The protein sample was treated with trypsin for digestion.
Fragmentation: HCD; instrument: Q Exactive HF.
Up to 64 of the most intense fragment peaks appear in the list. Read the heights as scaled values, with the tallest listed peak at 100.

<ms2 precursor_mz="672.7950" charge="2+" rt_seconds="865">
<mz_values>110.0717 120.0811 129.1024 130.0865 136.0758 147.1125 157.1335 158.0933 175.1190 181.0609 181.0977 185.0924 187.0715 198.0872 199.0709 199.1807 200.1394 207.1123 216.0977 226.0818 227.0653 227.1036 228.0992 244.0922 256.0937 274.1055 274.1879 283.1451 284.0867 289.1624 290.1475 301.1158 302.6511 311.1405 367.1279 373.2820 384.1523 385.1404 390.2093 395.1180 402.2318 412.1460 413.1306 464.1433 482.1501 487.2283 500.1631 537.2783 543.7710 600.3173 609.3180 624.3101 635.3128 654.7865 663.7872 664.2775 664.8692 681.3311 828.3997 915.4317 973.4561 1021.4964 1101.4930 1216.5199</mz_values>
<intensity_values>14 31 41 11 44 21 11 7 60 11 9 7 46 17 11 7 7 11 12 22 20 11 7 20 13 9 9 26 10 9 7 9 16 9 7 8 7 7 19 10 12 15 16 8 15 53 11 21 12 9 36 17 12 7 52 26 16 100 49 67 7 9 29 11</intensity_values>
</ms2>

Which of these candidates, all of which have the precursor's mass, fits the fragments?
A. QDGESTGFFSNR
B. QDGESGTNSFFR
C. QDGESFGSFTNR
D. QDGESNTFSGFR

Answer: C
In terms of matched b and y ions, the counts are 8 for A, 7 for B, 12 for C and 7 for D.

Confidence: almost certain
Fragment assignments: 120.0811 is Imm-F | 158.0933 is y1-NH3 | 175.1190 is y1 | 187.0715 is int(GE) | 216.0977 is a2 | 226.0818 is b2-H2O | 227.0653 is b2-NH3 | 244.0922 is b2 | 256.0937 is int(GES-H2O) | 274.1055 is int(GES) | 284.0867 is b3-NH3 | 289.1624 is y2 | 301.1158 is b3 | 390.2093 is y3 | 412.1460 is b4-H2O | 413.1306 is b4-NH3 | 500.1631 is b5-NH3 | 537.2783 is y4 | 624.3101 is y5 | 663.7872 is precursor-H2O^2 | 664.2775 is precursor-NH3^2 | 681.3311 is y6 | 828.3997 is y7 | 915.4317 is y8 | 1101.4930 is y10 | 1216.5199 is y11